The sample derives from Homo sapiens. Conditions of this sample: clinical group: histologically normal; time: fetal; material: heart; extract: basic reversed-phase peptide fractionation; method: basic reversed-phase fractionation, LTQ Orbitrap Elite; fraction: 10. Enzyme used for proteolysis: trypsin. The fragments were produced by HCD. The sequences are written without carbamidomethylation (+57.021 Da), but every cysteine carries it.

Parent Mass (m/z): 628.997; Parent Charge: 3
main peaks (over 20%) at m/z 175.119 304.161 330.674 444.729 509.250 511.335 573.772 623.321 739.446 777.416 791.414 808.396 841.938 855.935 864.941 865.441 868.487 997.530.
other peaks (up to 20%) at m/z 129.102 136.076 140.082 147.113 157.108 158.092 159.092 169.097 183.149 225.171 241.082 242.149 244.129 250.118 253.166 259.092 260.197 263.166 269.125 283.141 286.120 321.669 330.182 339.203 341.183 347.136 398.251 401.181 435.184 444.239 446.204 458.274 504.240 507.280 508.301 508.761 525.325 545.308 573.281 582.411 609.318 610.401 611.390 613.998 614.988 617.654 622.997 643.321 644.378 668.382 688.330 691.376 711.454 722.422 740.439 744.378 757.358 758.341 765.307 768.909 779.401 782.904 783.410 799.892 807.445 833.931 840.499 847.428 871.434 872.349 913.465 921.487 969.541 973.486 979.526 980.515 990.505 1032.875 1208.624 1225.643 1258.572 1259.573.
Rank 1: RIQLVEEELDRAQ[Deamidated]ER
Probability correct: 99%
Alternative assignments: none in contention
Formula: C78H133N25O29
Monoisotopic mass: 1883.9701 Da
Share of listed intensity explained: 64%
Backbone bonds with an ion: 12 of 14
Precursor neutral mass: 1883.969 Da
Fragment annotation:
157.108  y1-H2O
158.092  y1-NH3
175.119  y1
241.082  internal EE-H2O
242.149  internal IQ
253.166  b2-NH3
259.092  internal EE
304.161  y2
321.669  y5-H2O 2+
330.674  y5 2+
398.251  b3
444.729  y7 2+
504.240  y4
509.250  y8 2+
511.335  b4
573.772  y9 2+
582.411  a5
610.401  b5
622.997  precursor-H2O 3+
623.321  precursor-NH3 3+
643.321  y5-NH3
691.376  b11 2+
711.454  a6
722.422  b6-NH3
739.446  b6
757.358  y6-H2O
758.341  y6-NH3
782.904  b13-NH3 2+
783.410  b13-NH3 2+ iso1
791.414  b13 2+
799.892  y13-NH3 2+
808.396  y13 2+
847.428  b14-NH3 2+
855.935  b14 2+
864.941  y14 2+
865.441  y14 2+ iso1
868.487  b7
969.541  a8
979.526  b8-H2O
997.530  b8
1208.624  b10-NH3
1225.643  b10